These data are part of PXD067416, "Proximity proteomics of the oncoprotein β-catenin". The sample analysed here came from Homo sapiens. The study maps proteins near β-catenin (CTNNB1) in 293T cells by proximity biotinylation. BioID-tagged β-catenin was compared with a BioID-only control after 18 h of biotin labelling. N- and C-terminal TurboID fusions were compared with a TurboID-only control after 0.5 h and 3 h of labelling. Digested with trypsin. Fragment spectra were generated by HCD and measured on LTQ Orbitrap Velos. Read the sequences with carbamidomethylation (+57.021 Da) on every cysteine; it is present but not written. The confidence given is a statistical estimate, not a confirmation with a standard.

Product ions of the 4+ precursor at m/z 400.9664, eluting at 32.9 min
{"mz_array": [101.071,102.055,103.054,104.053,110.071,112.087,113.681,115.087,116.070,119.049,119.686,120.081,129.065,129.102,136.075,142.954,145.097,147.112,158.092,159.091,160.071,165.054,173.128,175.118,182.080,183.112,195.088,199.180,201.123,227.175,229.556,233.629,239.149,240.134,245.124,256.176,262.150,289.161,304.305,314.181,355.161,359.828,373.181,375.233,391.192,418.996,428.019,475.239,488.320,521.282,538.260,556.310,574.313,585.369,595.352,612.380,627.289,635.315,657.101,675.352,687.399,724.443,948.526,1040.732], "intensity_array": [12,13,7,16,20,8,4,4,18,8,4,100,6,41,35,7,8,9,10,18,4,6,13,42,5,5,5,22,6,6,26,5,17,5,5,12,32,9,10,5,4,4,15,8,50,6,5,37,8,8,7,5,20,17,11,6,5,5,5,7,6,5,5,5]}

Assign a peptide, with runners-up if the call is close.
VRPLEKQDPFESR (very high, 99%)

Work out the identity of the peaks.
imm(Q)	101.071
imm(E)	102.055
imm(R-NH3)	112.087
b2-NH3^2	120.081
y1-NH3	158.092
y1	175.118
b2-NH3	239.149
y2-NH3	245.124
b2	256.176
y2	262.150
y3-H2O	373.181
y3	391.192
y4	538.260
b5	595.352
y5	635.315
b8-H2O	948.526